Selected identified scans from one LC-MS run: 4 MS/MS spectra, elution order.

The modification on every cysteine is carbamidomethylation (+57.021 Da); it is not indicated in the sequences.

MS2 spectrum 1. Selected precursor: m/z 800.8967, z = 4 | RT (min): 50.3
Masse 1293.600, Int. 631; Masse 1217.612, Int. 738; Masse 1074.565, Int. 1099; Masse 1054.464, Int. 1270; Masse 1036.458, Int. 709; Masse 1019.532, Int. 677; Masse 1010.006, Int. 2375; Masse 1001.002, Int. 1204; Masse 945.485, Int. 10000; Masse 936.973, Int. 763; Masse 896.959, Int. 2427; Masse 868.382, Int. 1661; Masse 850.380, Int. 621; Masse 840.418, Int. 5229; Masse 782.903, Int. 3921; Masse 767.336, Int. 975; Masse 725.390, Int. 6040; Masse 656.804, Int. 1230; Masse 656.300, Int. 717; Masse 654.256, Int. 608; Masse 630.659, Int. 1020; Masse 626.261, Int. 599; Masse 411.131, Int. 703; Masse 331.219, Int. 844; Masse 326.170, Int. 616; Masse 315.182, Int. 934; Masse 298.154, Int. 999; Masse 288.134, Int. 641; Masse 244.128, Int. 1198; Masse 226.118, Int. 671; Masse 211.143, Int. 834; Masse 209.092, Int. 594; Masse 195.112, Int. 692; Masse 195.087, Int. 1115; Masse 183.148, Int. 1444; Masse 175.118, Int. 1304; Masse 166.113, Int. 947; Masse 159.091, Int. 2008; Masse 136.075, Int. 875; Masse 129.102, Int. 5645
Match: KDSCYLTWKEPLDDGGSVITNYVVERR
Estimated confidence: 0.99
Labelled peaks: {"945.49": "y17(2+)", "725.39": "y13(2+)", "840.42": "y15(2+)", "782.90": "y14(2+)", "896.96": "y16(2+)", "1010.01": "y18(2+)", "159.09": "immonium W", "868.38": "b7", "183.15": "PL-CO internal", "175.12": "y1", "1054.46": "b8", "1001.00": "y18-H2O(2+)", "244.13": "b2", "630.66": "y17(3+)", "767.34": "b6", "166.11": "y2(2+)", "315.18": "WK internal", "136.08": "immonium Y", "331.22": "y2", "211.14": "PL internal", "936.97": "y17-NH3(2+)", "1217.61": "y21(2+)", "656.30": "b10(2+)", "1036.46": "b8-H2O", "411.13": "SCY internal", "1019.53": "y8-NH3", "226.12": "b2-H2O", "288.13": "TW internal", "850.38": "b7-H2O", "326.17": "PLD internal", "654.26": "b5", "626.26": "a5"}

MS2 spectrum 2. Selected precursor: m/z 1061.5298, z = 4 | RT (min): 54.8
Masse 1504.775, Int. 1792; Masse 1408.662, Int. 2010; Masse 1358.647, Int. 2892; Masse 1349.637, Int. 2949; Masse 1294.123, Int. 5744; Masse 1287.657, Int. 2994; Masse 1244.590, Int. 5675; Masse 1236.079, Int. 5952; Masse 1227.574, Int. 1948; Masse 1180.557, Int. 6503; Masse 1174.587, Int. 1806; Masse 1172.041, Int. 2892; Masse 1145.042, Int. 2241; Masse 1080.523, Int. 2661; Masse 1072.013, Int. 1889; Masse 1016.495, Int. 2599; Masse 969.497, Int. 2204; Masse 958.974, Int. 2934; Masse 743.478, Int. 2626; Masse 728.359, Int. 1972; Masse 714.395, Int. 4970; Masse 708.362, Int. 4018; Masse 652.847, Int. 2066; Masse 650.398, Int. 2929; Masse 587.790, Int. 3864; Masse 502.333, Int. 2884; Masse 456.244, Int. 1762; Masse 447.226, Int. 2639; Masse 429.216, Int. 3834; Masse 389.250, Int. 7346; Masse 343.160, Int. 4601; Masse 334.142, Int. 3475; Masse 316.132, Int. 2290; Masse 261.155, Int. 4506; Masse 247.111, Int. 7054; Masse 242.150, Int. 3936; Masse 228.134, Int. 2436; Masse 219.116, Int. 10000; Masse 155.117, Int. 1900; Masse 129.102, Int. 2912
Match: M(ox)VSLLQEKNDLQLQVQAEQDNLADAEERCDQLIKNK
Estimated confidence: 0.90
Labelled peaks: {"219.12": "a2", "389.25": "y3", "247.11": "b2", "1180.56": "y20(2+)", "1236.08": "y21-NH3(2+)", "1294.12": "y22(2+)", "1244.59": "y21(2+)", "343.16": "NDL internal", "261.16": "y2", "708.36": "b12(2+)", "242.15": "LQ internal", "587.79": "b10(2+)", "429.22": "b4-H2O", "334.14": "b3", "1287.66": "b11", "1349.64": "y23-NH3(2+)", "958.97": "y16(2+)", "129.10": "y1-H2O", "1172.04": "y20-NH3(2+)", "502.33": "y4", "1080.52": "y18(2+)", "447.23": "b4", "743.48": "y6", "1016.50": "y17(2+)", "228.13": "QV internal", "316.13": "b3-H2O", "1145.04": "y19(2+)", "969.50": "b17-NH3(2+)", "1072.01": "y18-NH3(2+)"}

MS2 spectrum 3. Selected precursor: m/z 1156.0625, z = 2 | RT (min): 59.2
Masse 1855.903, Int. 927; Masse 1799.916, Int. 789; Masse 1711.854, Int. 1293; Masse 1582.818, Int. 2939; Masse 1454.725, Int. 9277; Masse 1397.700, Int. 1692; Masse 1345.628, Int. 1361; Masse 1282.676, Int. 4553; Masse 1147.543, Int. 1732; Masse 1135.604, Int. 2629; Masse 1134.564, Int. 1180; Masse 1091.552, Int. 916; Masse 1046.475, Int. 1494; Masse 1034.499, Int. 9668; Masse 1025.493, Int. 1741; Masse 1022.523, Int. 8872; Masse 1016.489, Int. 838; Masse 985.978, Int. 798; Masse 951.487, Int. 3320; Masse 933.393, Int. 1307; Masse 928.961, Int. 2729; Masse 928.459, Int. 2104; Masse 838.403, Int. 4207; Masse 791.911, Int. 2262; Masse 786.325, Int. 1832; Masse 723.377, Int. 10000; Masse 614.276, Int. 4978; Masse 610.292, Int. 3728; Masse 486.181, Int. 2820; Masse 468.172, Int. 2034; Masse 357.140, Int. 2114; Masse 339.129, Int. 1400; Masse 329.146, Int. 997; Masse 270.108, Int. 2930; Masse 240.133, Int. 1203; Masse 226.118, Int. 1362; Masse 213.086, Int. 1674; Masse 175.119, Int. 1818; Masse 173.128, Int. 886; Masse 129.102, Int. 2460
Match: (carb)-SIPDGSEKGDFIALDLGGSSFR
Estimated confidence: 0.99
Labelled peaks: {"723.38": "y7", "1034.50": "y20(2+)", "1454.73": "y14", "1022.52": "y10", "614.28": "PDGSEK internal", "1282.68": "y12", "838.40": "y8", "610.29": "y6", "951.49": "y9", "1582.82": "y15", "270.11": "PDG internal", "486.18": "PDGSE internal", "928.96": "y18(2+)+i", "1135.60": "y11", "791.91": "y15(2+)", "357.14": "PDGS internal", "928.46": "y18(2+)", "175.12": "y1", "1025.49": "y20-H2O(2+)", "1147.54": "parent-NH3(2+)", "1397.70": "y13", "213.09": "PD internal", "226.12": "b2-H2O", "1711.85": "y16", "1855.90": "y18", "985.98": "y19(2+)"}

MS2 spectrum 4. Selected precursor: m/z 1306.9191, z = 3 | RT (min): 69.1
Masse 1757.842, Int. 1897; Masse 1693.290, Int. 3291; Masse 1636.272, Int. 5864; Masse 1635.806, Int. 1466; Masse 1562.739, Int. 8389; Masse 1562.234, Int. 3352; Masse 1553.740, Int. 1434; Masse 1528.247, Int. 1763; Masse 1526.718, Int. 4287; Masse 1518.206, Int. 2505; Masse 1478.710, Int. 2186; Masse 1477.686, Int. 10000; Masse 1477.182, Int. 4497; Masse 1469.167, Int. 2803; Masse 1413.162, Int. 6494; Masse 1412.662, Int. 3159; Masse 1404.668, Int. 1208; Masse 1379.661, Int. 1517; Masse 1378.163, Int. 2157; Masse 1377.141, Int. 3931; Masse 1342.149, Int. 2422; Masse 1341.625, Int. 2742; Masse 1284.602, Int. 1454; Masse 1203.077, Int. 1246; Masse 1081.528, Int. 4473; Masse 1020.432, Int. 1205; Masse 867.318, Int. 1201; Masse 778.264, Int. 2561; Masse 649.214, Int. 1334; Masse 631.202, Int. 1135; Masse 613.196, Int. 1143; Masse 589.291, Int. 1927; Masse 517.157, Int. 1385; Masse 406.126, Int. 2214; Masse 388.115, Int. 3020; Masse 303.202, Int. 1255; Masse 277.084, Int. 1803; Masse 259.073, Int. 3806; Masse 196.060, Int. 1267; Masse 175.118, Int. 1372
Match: EM(ox)EENFAVEAANYQDTIGRLQDEIQNMKEEMAR
Estimated confidence: 0.90
Labelled peaks: {"1477.69": "y25(2+)+i", "1562.74": "y27(2+)+i", "1413.16": "y24(2+)+i", "1477.18": "y25(2+)", "1081.53": "y18(2+)", "1526.72": "y26(2+)", "1377.14": "y23(2+)", "259.07": "b2-H2O", "1562.23": "y27(2+)", "1412.66": "y24(2+)", "388.12": "b3-H2O", "1341.63": "y22(2+)", "778.26": "b6-H2O", "1518.21": "y26-NH3(2+)", "406.13": "b3", "277.08": "b2", "1284.60": "y21(2+)", "1553.74": "y27-NH3(2+)", "517.16": "b4-H2O", "175.12": "y1", "649.21": "b5", "1203.08": "y20(2+)", "867.32": "b7", "631.20": "b5-H2O"}

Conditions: The biological source of the sample is Homo sapiens. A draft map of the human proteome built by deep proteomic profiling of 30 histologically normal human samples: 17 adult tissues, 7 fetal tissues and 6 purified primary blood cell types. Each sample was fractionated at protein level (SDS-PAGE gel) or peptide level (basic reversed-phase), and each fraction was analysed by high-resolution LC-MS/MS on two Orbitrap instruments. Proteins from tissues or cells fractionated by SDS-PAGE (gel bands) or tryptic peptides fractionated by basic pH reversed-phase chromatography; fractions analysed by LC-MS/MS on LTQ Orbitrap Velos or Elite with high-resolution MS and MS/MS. Sample details: clinical group: histologically normal; time: fetal; material: heart; extract: basic reversed-phase peptide fractionation; method: basic reversed-phase fractionation, LTQ Orbitrap Elite; fraction: 07. Digested with trypsin. Precursor fragmentation: HCD.